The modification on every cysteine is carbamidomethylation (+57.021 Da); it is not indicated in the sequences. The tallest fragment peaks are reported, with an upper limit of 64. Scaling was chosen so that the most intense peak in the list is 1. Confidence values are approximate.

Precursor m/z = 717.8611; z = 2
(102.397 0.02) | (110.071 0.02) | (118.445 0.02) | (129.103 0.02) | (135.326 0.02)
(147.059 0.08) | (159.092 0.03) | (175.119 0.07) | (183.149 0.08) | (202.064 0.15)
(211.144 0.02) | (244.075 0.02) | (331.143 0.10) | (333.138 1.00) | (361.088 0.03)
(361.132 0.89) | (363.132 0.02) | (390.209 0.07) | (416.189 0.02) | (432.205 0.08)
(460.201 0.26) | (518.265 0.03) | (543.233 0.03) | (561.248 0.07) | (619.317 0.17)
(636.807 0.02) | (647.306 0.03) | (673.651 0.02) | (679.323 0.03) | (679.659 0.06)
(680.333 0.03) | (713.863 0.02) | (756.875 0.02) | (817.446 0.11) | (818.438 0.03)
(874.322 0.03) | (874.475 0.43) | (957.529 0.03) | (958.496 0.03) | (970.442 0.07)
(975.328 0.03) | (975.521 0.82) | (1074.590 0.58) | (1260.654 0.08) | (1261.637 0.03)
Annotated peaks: y1 (175.119), y4 (390.209), y5 (518.265), y6 (619.317), y8 (817.446), y9 (874.475), y10 (975.521), y11 (1074.590), y12 (1260.654), b2 (361.132), b3 (460.201), b4 (561.248), y10-NH3 (958.496), b4-H2O (543.233), a1 (147.059), a2 (333.138), a3 (432.205), Imm-W (159.092)
Interpretation: [+43.0058]-MWVTGVVTQGASR, probability 99%
Modified residues: carbamylation on the N-terminus; Molecular formula: C61H99N19O19S; Calculated mass: 1433.7085 Da; Explained intensity: 83%; Cleavages seen: 9 of 12; From protein: Lactadherin (MFGE8, Q08431); Protein positions: 136-148; Organism: Homo sapiens; Precursor neutral mass: 1433.708 Da

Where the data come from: The sample was prepared from Homo sapiens. The peptides come from proteins digested with trypsin. Precursors were fragmented using HCD.